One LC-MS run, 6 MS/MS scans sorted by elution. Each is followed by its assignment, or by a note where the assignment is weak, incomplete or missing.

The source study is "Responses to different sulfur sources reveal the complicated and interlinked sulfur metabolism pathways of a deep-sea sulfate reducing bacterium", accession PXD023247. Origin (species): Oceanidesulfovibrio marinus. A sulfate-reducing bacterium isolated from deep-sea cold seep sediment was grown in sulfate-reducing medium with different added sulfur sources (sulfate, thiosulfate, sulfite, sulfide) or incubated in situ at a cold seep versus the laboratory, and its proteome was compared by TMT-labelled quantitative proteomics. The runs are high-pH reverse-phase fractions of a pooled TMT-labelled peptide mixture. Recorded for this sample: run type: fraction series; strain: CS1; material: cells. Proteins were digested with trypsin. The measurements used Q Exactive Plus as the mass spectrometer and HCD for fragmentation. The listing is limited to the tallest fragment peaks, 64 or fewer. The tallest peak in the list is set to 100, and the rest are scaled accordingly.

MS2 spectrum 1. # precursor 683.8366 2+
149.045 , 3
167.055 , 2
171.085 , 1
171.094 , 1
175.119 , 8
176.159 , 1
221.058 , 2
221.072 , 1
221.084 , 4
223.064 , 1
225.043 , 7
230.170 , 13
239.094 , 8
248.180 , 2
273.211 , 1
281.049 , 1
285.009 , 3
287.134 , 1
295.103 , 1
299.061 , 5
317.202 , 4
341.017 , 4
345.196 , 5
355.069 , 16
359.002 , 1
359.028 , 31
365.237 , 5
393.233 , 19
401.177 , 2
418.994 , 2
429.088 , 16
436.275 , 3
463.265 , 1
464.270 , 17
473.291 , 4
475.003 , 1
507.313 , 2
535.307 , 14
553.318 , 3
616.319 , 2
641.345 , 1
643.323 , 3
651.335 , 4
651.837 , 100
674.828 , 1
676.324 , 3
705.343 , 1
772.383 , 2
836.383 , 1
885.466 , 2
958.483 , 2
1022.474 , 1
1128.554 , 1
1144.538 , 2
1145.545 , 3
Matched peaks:
mz,ion
175.119,y1
1022.474,y8
345.196,b1
705.343,b4
836.383,b5
287.134,y2-NH3
401.177,y3-NH3
958.483,y8-CH4SO
641.345,b4-CH4SO
772.383,b5-CH4SO
885.466,b6-CH4SO
1128.554,b8-CH4SO
317.202,a1
651.837,parent-CH4SO^2
674.828,parent-H2O^2
230.170,tag ion
Putative IDs:
- [+229.1629]-DM[+15.9949]VNMLNER - 65%

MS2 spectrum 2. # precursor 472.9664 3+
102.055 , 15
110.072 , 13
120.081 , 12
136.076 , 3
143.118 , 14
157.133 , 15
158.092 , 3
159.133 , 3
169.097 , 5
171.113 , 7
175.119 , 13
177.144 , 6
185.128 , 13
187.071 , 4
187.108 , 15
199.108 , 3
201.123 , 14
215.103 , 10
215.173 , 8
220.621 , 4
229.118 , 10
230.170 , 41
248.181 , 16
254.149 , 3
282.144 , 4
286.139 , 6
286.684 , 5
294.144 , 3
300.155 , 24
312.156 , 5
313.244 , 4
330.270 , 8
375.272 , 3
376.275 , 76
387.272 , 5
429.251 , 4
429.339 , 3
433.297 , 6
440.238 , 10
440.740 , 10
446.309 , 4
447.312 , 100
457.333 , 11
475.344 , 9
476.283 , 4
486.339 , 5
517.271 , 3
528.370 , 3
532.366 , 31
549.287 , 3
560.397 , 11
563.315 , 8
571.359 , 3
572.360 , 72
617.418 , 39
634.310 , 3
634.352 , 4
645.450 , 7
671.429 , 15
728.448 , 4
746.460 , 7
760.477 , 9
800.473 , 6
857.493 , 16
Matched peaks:
mz,ion
376.275,y1
447.312,y2
560.397,y3
617.418,y4
746.460,y5
457.333,b2
572.360,b3
286.684,b3^2
671.429,b4
800.473,b5
857.493,b6
429.251,b6^2
728.448,y5-H2O
330.270,a1
429.339,a2
143.118,int(GL-CO)
157.133,int(LA-CO)
171.113,int(GL)
185.128,int(LA)
187.071,int(EG)
187.108,int(VD-CO)
201.123,int(VE-CO)
215.103,int(VD)
229.118,int(VE)
282.144,int(EGL-H2O)
286.139,int(VEG)
300.155,int(EGL)
102.055,immonium E
230.170,tag ion
Putative IDs:
- K[+229.1629]VDVEGLAK[+229.1629] - 80%
- [+229.1629]-KVDVEGLAK[+229.1629] - 15%

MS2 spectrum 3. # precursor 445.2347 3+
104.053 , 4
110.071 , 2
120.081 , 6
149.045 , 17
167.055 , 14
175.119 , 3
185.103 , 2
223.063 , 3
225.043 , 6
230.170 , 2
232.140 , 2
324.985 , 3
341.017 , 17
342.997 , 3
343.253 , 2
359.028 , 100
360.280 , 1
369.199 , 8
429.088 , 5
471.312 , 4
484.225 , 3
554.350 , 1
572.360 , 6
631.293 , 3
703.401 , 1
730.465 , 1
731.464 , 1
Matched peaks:
mz,ion
175.119,y1
232.140,y2
369.199,y3
185.103,y3^2
484.225,y4
631.293,y5
343.253,b1
471.312,b2
572.360,b3
703.401,b4
554.350,b3-H2O
104.053,immonium M
110.071,immonium H
120.081,immonium F
230.170,tag ion
Putative IDs:
- [+229.1629]-LQTMFDHGR - 99%
Modified residues: a TMT 6/10/11-plex tag on the N-terminus
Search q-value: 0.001
Termini: one end was not made by the enzyme
Residues the ladder does not order: none

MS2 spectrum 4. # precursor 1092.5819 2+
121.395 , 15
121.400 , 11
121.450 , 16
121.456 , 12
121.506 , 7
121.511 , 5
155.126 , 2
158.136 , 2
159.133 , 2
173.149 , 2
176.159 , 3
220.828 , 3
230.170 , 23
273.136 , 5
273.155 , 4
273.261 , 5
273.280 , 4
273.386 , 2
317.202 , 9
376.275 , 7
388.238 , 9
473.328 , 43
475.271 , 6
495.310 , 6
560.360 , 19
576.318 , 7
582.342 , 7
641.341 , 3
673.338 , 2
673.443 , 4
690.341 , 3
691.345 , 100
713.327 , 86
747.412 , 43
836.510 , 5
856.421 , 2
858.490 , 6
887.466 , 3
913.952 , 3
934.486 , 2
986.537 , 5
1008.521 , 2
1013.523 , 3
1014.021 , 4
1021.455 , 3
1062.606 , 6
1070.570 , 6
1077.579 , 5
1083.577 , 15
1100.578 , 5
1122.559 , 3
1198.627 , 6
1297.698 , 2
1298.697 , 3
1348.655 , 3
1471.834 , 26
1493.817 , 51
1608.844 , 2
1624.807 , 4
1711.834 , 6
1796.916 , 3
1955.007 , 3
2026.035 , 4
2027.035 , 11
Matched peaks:
mz,ion
376.275,y1
473.328,y2
560.360,y3
673.443,y4
836.510,y5
1198.627,y8
1297.698,y9
1493.817,y11
747.412,y11^2
1608.844,y12
1796.916,y14
934.486,y15^2
317.202,b1
388.238,b2
475.271,b3
576.318,b4
691.345,b5
887.466,b7
986.537,b8
1100.578,b9
1348.655,b11
1624.807,b13
1711.834,b14
673.338,b5-H2O
1083.577,parent-H2O^2
230.170,tag ion
1298.697,y9 isotope
Putative IDs:
- [+229.1629]-SASTDPVVNPEYISPK[+229.1629] with a sodium ion in place of a proton (+21.982 Da) (unlocalised) - 90%

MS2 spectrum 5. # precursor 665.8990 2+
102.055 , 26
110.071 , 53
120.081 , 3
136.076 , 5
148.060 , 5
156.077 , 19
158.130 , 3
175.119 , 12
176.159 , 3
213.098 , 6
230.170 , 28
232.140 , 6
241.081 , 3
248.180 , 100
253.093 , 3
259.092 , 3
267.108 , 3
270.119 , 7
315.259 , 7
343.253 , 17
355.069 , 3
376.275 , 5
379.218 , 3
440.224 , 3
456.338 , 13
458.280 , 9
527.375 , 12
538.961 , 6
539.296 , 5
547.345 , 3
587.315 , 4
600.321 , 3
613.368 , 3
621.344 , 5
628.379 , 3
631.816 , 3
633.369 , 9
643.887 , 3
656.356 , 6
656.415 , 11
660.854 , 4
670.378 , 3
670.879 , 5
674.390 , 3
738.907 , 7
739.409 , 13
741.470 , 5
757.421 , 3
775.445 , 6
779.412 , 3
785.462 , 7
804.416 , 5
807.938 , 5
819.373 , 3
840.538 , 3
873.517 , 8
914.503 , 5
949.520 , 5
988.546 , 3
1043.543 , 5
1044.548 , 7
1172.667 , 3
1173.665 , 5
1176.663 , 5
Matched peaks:
mz,ion
175.119,y1
873.517,y8
988.546,y9
343.253,b1
458.280,b2
628.379,b4
741.470,b5
840.538,b6
315.259,a1
230.170,tag ion
Putative IDs:
- [+229.1629]-LN[+0.9840]GLIVQTSR - 75%

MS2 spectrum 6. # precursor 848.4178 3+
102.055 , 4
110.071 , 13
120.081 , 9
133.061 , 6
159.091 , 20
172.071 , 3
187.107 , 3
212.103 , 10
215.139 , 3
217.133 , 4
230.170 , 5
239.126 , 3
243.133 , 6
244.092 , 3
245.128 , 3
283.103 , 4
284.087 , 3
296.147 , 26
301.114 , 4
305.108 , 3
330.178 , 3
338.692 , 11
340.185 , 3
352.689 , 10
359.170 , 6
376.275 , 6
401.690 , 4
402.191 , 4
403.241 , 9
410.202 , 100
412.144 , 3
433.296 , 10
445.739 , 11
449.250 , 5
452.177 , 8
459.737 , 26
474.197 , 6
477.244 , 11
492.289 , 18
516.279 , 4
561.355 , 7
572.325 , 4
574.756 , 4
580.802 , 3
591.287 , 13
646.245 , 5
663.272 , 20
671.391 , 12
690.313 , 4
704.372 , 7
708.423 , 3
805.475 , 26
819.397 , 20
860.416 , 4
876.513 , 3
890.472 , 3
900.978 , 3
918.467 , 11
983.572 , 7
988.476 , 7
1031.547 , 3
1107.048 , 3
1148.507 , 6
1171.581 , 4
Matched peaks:
mz,ion
376.275,y1
433.296,y2
561.355,y3
708.423,y4
805.475,y5
403.241,y5^2
876.513,y6
690.313,b4
860.416,b6
988.476,b7
1148.507,b8
102.055,immonium E
120.081,immonium F
159.091,immonium W
230.170,tag ion
Putative IDs:
- [+229.1629]-TEDN[+0.9840]GLQC[+57.0215]WFDAAPFQGK[+229.1629] - 95%
Modified residues: a TMT 6/10/11-plex tag on the N-terminus, deamidation on N4, carbamidomethylation on C8 and a TMT 6/10/11-plex tag on K18
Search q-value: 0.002
Residues the ladder does not order: T1-N4, G5-L6, W9-A12